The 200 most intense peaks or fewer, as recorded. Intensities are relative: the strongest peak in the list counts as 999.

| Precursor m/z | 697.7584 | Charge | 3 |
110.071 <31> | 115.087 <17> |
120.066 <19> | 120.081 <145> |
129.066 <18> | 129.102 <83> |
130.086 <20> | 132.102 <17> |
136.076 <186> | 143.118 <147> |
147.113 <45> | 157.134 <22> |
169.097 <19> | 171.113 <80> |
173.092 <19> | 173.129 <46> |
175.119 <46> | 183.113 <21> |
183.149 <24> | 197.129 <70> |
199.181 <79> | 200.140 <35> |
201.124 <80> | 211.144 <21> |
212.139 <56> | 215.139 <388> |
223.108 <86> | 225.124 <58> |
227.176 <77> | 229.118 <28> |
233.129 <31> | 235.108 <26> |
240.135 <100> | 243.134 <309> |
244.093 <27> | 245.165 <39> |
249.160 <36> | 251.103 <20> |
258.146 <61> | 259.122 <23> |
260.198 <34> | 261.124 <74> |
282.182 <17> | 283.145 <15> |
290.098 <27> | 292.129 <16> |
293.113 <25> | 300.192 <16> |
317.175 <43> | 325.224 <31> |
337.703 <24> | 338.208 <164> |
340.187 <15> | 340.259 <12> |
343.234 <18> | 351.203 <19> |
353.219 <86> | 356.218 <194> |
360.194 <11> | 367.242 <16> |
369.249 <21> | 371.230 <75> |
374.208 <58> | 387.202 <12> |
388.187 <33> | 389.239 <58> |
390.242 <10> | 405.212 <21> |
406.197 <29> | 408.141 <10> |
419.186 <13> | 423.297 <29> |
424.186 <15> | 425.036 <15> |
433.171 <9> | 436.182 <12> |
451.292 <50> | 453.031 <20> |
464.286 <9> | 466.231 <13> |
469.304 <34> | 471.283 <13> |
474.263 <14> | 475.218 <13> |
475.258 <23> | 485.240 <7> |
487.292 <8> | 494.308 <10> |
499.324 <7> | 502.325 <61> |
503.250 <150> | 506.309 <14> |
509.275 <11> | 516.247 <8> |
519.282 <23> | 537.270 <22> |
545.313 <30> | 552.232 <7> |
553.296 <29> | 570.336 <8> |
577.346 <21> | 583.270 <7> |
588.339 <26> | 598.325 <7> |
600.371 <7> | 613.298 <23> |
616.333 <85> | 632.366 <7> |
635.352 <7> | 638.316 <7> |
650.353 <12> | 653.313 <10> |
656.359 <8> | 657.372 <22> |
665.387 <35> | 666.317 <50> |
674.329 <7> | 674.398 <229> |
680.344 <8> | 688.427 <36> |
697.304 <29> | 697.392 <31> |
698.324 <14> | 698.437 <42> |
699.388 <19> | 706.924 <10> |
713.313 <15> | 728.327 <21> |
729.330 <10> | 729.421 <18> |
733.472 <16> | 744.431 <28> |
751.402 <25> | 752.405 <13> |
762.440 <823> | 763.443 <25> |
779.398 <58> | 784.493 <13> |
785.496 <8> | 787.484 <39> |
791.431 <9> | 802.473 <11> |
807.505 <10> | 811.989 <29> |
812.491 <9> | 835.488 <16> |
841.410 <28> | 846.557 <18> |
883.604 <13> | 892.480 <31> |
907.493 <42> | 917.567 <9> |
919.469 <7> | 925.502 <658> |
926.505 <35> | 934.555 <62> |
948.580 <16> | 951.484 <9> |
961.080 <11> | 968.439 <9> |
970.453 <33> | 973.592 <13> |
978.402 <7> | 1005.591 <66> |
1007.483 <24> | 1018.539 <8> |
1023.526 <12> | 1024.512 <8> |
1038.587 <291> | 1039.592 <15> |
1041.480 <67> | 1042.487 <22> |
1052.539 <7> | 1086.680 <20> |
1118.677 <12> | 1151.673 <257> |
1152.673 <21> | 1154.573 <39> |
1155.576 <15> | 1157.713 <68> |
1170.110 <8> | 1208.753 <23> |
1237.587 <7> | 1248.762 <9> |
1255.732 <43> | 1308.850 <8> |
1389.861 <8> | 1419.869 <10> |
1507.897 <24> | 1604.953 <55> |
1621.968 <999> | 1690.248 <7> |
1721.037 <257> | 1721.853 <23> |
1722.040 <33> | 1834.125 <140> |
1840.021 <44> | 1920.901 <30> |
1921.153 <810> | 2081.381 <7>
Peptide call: AVSLVPIRHLAFIPAAFLR
Est. probability: 99%
Modified residues: none | Chemical formula: C101H163N27O21 | Theoretical neutral mass: 2090.2517 Da | Precursor mass error: +0.8 ppm | Matched intensity: 35% | Backbone bonds with an ion: 13 of 18 | Neutral mass: 2090.253 Da
Peak annotations: 110.071 Imm-H, 120.081 Imm-F, 143.118 a2, 171.113 b2, 175.119 y1, 240.135 b3-H2O, 258.146 b3, 282.182 int(IPA), 300.192 int(VSL), 337.703 y6(2+), 343.234 a4, 353.219 b4-H2O, 371.230 b4, 387.202 int(PAAF), 423.297 int(LVPI), 506.309 y4, 577.346 y5, 657.372 y6-NH3, 674.398 y6, 688.427 int(PIRHLA), 787.484 y7, 917.567 y16(2+), 934.555 y8, 961.080 y17(2+), 973.592 b9, 1005.591 y9, 1086.680 b10, 1118.677 y10, 1157.713 b11, 1255.732 y11, 1507.897 y13-NH3, 1604.953 y14-NH3, 1621.968 y14, 1721.037 y15, 1722.040 y15+i, 1834.125 y16, 1921.153 y17
Further peaks fit a co-eluting peptide: SYSNMAEVAYKIAVFLRK (3+), giving 147.113 y1, 251.103 b2, 733.472 y6, 846.557 y7, 1208.753 y10, 1840.021 y16

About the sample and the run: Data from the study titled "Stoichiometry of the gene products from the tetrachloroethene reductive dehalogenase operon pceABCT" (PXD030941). Protease used: trypsin. Which instrument? Orbitrap Exploris 480.